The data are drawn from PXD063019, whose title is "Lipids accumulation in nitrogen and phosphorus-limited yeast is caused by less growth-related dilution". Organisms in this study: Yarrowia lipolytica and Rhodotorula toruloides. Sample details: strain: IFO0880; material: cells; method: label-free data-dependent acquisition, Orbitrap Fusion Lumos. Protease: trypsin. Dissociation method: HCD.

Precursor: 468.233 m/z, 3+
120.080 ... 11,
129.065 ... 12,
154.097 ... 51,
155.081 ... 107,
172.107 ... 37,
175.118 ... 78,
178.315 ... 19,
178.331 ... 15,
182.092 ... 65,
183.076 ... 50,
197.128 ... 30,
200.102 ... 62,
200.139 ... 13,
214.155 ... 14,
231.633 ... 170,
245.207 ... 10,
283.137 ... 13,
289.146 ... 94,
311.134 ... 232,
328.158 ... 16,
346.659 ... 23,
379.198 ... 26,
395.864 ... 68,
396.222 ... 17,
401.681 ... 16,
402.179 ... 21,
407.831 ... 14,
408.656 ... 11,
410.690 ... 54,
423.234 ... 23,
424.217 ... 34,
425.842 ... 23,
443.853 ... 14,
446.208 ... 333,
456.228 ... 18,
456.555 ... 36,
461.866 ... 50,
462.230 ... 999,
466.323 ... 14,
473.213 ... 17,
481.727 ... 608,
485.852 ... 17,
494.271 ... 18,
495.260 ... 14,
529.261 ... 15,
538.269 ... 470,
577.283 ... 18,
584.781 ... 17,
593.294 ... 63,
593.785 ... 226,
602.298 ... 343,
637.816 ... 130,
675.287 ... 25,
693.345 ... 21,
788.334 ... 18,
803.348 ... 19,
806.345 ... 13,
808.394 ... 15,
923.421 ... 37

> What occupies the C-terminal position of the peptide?
Arginine, symbol R.

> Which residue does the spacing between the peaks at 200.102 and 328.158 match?
Here the gap is 128.056, a match for glutamine (Q) with its residue mass of 128.059.

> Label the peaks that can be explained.
172.107  a2
175.118  y1
182.092  b2-H2O
183.076  b2-NH3
200.102  b2
231.633  y3(2+)
289.146  y4(2+)
311.134  b3-NH3
328.158  b3
346.659  y5(2+)
401.681  y6-H2O(2+)
402.179  y6-NH3(2+)
410.690  y6(2+)
423.234  b4-H2O
424.217  b4-NH3
446.208  y7(2+)
462.230  precursor-H2O(3+)
473.213  y8-NH3(2+)
481.727  y8(2+)
494.271  b5-H2O
495.260  b5-NH3
529.261  y9-H2O(2+)
538.269  y9(2+)
577.283  y4
593.294  y10-H2O(2+)
593.785  y10-NH3(2+)
602.298  y10(2+)
637.816  y11(2+)
675.287  y5-NH3
803.348  y6-NH3
808.394  b8-H2O
923.421  b9-H2O

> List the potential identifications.
QAQLAAQDDMRR 0.99

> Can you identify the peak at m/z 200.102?
m/z 200.102 is identified as b2, representing the first 2 residues (QA), charge 1+.